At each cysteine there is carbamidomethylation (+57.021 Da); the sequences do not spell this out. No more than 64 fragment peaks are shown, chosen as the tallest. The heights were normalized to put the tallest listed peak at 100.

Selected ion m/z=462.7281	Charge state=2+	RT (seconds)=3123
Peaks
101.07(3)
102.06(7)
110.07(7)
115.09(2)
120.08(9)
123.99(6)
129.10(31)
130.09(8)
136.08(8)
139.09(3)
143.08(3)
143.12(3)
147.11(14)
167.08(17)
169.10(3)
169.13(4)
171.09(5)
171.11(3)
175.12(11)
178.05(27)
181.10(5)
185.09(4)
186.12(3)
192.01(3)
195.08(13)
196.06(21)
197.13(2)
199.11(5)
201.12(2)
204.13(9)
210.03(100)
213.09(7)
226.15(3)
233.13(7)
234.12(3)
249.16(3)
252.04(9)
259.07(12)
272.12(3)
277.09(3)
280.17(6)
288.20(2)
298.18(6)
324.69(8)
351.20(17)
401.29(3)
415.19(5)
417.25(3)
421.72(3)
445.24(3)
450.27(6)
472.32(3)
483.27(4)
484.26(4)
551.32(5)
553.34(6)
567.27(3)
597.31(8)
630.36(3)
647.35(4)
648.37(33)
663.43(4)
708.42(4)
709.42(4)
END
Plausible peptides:
  EM(+15.99)PTVFGK [confident, 99%]
PTMs: oxidation on M2 | Formula: C41H65N9O13S | Error: -0.7 ppm | Taxon: Mus musculus
Peak assignments: 102.06 is a1+ | 120.08 is F immonium | 129.10 is y1-H2O+ | 130.09 is y1-NH3+ | 147.11 is y1+ | 186.12 is y2-H2O+ | 204.13 is y2+ | 213.09 is b2-CH4SO+ | 259.07 is b2-H2O+ | 277.09 is b2+ | 280.17 is int PTV-H2O | 298.18 is int PTV | 324.69 is y6++ | 351.20 is y3+ | 445.24 is int PTVF | 450.27 is y4+ | 551.32 is y5+ | 630.36 is y6-H2O+ | 648.37 is y6+

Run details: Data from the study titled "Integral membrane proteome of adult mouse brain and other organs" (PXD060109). The analysed material came from Mus musculus. Sample details: genotype: wild type; material: heart; extract: integral membrane fraction (carbonate-extracted); time: adult. Cleaved with trypsin.